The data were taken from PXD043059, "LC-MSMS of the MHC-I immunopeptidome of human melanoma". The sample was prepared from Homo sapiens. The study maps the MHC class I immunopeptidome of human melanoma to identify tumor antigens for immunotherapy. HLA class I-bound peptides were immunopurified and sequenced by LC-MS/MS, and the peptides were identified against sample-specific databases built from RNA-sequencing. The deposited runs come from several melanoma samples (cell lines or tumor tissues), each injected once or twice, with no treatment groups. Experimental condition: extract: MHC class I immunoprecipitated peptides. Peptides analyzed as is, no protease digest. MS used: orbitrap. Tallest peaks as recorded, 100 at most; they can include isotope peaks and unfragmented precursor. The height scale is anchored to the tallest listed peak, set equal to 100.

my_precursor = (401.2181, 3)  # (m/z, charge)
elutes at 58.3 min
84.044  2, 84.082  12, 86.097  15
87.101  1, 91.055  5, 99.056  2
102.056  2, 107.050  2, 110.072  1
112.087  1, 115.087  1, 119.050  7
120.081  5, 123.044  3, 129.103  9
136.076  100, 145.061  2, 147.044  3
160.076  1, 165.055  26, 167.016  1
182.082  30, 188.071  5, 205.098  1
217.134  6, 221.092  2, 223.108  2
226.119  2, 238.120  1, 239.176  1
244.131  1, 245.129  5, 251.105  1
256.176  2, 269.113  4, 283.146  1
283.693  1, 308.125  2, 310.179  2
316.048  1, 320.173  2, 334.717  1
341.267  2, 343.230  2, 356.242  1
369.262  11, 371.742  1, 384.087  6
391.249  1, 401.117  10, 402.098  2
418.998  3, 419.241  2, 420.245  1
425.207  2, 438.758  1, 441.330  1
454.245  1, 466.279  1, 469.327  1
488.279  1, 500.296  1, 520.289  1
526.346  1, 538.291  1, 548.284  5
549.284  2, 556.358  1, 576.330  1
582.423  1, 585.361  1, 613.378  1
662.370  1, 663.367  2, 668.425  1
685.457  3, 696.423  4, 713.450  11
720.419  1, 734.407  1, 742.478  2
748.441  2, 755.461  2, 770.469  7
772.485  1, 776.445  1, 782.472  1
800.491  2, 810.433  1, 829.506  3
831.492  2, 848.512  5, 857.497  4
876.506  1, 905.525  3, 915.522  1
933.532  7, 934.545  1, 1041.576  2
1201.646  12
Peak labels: 84.082 Imm-K-NH3; 86.097 Imm-L/I; 87.101 Imm-L/I 13C; 112.087 Imm-R-NH3; 120.081 Imm-F; 136.076 Imm-Y; 145.061 int(GS); 182.082 y1; 217.134 int(PF-CO); 221.092 int(YG); 245.129 int(PF); 251.105 y2-H2O; 269.113 y2; 283.693 b5 2+; 308.125 y3-H2O; 356.242 b3; 438.758 b7 2+; 441.330 a4; 469.327 b4; 685.457 a6; 696.423 b6-NH3; 713.450 b6; 848.512 a7; 876.506 b7; 915.522 b8-H2O; 933.532 b8; 1201.646 p
Matches:
#1 KARIPFYGSY [very strong]
Formula: C58H84N14O14
Calculated monoisotopic mass: 1200.6291 Da
Mass error: +2.8 ppm
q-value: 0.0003
Source protein: Signal recognition particle subunit SRP54 (SRP54, P61011)
Location: 154-163